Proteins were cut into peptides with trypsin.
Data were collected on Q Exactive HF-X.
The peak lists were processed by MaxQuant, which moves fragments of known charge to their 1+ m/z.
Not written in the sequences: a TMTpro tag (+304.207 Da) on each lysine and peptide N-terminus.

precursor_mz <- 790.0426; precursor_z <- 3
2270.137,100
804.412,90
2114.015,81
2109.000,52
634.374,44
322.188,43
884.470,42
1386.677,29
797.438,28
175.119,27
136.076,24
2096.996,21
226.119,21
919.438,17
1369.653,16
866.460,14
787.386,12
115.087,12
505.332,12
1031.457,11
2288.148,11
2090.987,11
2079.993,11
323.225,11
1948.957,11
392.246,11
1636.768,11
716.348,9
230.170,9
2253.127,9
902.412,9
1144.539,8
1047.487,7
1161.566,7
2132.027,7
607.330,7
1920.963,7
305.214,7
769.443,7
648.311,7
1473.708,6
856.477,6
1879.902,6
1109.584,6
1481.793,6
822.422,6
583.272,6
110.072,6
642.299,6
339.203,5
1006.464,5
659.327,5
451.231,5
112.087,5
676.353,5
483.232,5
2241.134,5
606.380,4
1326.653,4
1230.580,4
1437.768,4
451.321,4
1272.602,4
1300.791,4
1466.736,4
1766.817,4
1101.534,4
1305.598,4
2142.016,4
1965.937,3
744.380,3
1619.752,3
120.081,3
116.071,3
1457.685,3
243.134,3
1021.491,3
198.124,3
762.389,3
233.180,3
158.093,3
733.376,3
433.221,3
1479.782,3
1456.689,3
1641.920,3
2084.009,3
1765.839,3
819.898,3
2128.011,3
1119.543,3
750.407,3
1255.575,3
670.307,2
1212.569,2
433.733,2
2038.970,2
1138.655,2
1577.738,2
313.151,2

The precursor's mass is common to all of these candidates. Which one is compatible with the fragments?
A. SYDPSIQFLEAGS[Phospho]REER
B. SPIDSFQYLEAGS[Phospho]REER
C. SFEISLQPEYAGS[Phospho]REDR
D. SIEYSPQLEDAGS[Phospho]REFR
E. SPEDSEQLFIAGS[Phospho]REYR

SIEYSPQLEDAGS[Phospho]REFR, listed as D. Ion types: b and y; matched: 2 for A, 2 for B, 2 for C, 12 for D and 4 for E.

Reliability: high
What each peak is: imm R-NH3 112.09 | imm F 120.08 | imm Y 136.08 | y1-NH3 158.09 | y1 175.12 | y3(2+) 226.12 | internal IE 243.13 | tag ion 305.21 | internal SPQ 313.15 | y2 322.19 | internal PQL 339.20 | b1 392.25 | y3-H2O 433.22 | y3 451.23 | b2 505.33 | internal PQLED 583.27 | a3 606.38 | y4 607.33 | b3 634.37 | y5-H3PO4 676.35 | y6-H3PO4 733.38 | a4 769.44 | b4 797.44 | y7-H3PO4 804.41 | a5 856.48 | b5-H2O 866.46 | b5 884.47 | y8-H3PO4 919.44 | b7 1109.58 | y10-H3PO4 1161.57 | y12-H3PO4 1386.68 | b10 1466.74 | y13-H3PO4 1473.71 | y14-H3PO4 1636.77 | b15-H3PO4 1948.96